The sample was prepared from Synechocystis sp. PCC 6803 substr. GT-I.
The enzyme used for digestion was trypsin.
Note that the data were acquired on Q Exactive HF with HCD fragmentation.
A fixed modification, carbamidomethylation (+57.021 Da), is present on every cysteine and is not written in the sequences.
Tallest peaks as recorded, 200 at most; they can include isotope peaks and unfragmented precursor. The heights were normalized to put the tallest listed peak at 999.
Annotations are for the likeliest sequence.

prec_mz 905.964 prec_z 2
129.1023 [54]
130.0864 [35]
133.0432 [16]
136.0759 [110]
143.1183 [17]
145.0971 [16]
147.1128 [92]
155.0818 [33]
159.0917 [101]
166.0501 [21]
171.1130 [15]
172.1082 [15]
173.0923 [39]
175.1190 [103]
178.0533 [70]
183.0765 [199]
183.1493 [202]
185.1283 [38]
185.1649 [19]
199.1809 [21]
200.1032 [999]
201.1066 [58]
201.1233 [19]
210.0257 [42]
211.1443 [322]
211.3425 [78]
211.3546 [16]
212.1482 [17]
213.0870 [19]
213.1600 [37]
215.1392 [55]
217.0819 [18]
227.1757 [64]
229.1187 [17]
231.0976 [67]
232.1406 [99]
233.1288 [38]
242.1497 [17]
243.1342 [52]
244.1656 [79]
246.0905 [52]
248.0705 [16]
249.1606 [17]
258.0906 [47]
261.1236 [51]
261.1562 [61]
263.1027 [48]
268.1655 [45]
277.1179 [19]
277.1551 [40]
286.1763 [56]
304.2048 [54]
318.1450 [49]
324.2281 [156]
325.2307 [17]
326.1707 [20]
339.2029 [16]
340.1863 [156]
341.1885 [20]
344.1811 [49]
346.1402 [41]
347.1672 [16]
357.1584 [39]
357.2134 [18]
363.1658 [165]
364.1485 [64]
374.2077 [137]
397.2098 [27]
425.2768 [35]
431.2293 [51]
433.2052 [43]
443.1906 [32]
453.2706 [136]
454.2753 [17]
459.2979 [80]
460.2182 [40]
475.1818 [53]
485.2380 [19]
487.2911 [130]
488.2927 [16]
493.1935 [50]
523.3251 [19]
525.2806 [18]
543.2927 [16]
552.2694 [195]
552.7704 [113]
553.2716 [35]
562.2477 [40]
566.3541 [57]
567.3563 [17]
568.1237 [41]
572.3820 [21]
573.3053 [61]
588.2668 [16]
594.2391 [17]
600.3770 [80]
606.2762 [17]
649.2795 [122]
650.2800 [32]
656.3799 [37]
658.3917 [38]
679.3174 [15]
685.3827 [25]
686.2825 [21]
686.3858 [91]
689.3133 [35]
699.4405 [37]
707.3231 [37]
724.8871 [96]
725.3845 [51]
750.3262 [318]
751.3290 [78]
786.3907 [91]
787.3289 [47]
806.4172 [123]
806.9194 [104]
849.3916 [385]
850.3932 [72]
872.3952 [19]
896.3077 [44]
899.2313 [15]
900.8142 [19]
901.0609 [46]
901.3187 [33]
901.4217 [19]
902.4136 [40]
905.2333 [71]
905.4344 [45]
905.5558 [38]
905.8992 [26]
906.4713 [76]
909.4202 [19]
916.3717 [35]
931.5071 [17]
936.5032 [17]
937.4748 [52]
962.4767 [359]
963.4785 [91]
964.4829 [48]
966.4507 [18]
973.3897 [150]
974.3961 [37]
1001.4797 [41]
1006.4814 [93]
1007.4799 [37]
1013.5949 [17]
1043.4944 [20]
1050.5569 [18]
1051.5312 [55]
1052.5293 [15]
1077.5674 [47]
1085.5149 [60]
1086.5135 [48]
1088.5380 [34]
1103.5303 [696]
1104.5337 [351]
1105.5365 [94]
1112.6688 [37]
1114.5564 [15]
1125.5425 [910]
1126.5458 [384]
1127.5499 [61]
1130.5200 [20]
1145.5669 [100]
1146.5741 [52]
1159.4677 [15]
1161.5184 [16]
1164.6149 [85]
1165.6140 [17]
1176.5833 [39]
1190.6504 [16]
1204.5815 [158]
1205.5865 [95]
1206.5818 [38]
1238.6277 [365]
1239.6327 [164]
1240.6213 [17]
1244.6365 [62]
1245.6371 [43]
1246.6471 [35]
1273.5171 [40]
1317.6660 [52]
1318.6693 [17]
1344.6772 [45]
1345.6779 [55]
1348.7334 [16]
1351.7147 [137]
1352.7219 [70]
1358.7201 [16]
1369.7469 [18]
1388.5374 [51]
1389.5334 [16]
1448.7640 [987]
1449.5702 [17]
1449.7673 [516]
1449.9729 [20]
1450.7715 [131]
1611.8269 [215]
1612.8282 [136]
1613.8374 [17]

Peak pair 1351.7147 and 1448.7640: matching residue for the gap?
Measured gap 97.0493 versus residue mass 97.0528: a match to proline (P).

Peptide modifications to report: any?
Nope.

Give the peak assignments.
  136.0759 Y immonium
  172.1082 a2
  175.1190 y1
  183.0765 b2-17
  183.1493 int(PL-28)
  185.1649 int(LV-28)
  199.1809 int(LI-28)
  200.1032 b2
  201.1066 b2 iso1
  201.1233 int(VT)
  211.1443 int(PL)
  212.1482 int(PL) iso1
  213.1600 int(LV)
  217.0819 int(SE)
  227.1757 int(LI)
  233.1288 int(YP-28)
  249.1606 int(IY-28)
  261.1236 int(YP)
  277.1551 int(IY)
  324.2281 int(PLI)
  325.2307 int(PLI) iso1
  346.1402 b3-17
  363.1658 b3
  374.2077 int(YPL)
  433.2052 y3
  443.1906 b4-17
  460.2182 b4
  487.2911 int(YPLI)
  488.2927 int(YPLI) iso1
  562.2477 y4
  573.3053 b5
  600.3770 int(PLIYL)
  649.2795 y5
  650.2800 y5 iso1
  658.3917 a6
  686.3858 b6
  699.4405 int(PLIYLV)
  724.8871 y12^2
  725.3845 y12^2 iso1
  750.3262 y6
  751.3290 y6 iso1
  806.4172 y13^2
  806.9194 y13^2 iso1
  849.3916 y7
  850.3932 y7 iso1
  962.4767 y8
  963.4785 y8 iso1
  964.4829 y8 iso2
  1125.5425 y9
  1126.5458 y9 iso1
  1127.5499 y9 iso2
  1238.6277 y10
  1239.6327 y10 iso1
  1351.7147 y11
  1352.7219 y11 iso1
  1448.7640 y12
  1449.7673 y12 iso1
  1450.7715 y12 iso2
  1611.8269 y13
  1612.8282 y13 iso1
  1613.8374 y13 iso2

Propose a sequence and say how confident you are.
AQYPLIYLVTSEEER - 0.99
Likely co-fragmented peptide: FDTELTPPGFNLMDGR (2+), giving y2 232.1406, b2 263.1027, y3 347.1672, b3 364.1485, b4 493.1935, b5 606.2762, b6 707.3231, y8 909.4202, y9 1006.4814, y10 1103.5303, y11 1204.5815, y12 1317.6660